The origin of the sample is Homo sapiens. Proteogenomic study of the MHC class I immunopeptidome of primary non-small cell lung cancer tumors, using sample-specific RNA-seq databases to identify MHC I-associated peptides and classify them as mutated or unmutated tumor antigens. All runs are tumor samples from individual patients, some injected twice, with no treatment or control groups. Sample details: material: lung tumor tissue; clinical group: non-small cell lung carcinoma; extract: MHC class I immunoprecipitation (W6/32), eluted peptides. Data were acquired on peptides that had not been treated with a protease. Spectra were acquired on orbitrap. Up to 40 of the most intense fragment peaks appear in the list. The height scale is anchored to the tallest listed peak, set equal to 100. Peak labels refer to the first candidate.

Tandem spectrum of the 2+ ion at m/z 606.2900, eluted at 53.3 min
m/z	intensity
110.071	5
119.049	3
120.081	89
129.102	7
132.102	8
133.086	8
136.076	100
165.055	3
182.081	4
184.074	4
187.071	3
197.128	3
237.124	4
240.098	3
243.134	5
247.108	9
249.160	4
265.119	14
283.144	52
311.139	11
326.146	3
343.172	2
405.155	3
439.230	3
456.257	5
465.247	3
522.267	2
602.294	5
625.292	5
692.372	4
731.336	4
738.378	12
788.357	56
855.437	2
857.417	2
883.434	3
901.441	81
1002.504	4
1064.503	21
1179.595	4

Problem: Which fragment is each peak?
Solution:
* 182.081 = y1
* 602.294 = y4
* 731.336 = y5
* 788.357 = y6
* 901.441 = y7
* 1064.503 = y8
* 311.139 = b2
* 883.434 = y7-H2O
* 283.144 = a2
* 187.071 = internal GE
* 237.124 = internal TY-CO
* 247.108 = internal TY-H2O
* 265.119 = internal TY
* 343.172 = internal GER
* 456.257 = internal LGER
* 120.081 = immonium F
* 136.076 = immonium Y

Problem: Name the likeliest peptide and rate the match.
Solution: FYLGERTYY
Est. probability: 99%
Other possibilities: none found

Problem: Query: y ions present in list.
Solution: y1, y4, y5, y6, y7 and y8.

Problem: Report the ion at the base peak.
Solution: m/z 136.076: immonium Y, the immonium ion of tyrosine.

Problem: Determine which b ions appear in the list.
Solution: b2.